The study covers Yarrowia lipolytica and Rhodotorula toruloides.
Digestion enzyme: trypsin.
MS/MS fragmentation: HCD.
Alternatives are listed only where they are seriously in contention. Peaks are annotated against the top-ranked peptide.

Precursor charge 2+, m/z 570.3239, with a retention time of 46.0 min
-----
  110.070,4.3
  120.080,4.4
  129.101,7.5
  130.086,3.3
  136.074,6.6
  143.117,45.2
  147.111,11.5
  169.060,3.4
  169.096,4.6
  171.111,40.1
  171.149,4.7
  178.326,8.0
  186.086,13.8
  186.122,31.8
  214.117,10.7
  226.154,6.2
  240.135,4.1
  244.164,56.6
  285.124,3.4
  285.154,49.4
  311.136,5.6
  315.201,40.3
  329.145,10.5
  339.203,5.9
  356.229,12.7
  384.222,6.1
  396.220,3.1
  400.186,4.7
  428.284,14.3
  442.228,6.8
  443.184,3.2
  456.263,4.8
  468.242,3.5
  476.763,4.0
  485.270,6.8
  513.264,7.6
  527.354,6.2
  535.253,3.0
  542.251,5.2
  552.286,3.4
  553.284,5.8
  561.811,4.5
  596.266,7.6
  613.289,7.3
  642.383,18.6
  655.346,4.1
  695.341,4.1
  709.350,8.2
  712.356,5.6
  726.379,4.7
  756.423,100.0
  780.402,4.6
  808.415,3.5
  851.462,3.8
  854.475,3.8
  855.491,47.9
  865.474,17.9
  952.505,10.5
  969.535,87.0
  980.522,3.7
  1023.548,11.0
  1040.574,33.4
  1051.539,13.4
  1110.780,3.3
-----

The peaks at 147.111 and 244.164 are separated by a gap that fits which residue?
The difference is 97.053, which corresponds to proline (P), residue mass 97.053.

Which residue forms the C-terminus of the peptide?
It is lysine (K).

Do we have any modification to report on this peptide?
No, nothing to report.

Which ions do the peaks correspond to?
mz,ion
147.111,y1 +K
244.164,y2 +P
315.201,y3 +A
428.284,y4 +I
527.354,y5 +V
642.383,y6 +D
756.423,y7 +N
855.491,y8 +V
969.535,y9 +N
485.270,y9^2+
1040.574,y10 +A
171.111,b2 +VA
285.154,b3 +N
384.222,b4 +V
613.289,b6 +ND
712.356,b7 +V
129.101,y1-18
130.086,y1-17
226.154,y2-18
952.505,y9-17
476.763,y9-17^2+
1023.548,y10-17
596.266,b6-17
695.341,b7-17
808.415,b8-17
143.117,a2
356.229,a4
561.811,parent-17^2+
169.096,internal-AP
186.086,internal-AN
186.122,internal-NV-28
214.117,internal-NV
329.145,internal-VND
442.228,internal-NDVI
443.184,internal-NVND

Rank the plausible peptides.
VANVNDVIAPK
Probability correct: 99%

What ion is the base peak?
For m/z 756.423, the assignment is y7: the last 7 residues (NDVIAPK), charge 1+.